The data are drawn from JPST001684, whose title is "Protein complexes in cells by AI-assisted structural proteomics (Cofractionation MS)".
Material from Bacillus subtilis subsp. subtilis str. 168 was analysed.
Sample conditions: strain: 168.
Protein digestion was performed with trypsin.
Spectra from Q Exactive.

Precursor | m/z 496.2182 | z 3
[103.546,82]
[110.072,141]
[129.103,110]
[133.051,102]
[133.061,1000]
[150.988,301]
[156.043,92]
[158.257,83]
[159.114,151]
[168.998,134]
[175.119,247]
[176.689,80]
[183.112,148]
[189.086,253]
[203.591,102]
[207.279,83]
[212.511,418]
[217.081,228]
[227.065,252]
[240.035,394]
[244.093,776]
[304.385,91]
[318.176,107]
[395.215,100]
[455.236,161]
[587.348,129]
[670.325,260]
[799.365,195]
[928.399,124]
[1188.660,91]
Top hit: DQVSEEETNHE[Methyl]R
How sure: 90%
Other contenders: none found
Molecular formula: C58H91N19O27 | Mass error: -0.3 ppm | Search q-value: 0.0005 | Measured neutral mass: 1485.633 Da
Explained peaks: H immonium (110.07); y1 (175.12); b2-NH3 (227.07); b2 (244.09); y2 (318.18); y3 (455.24); y5 (670.33); y6 (799.37); y7 (928.40)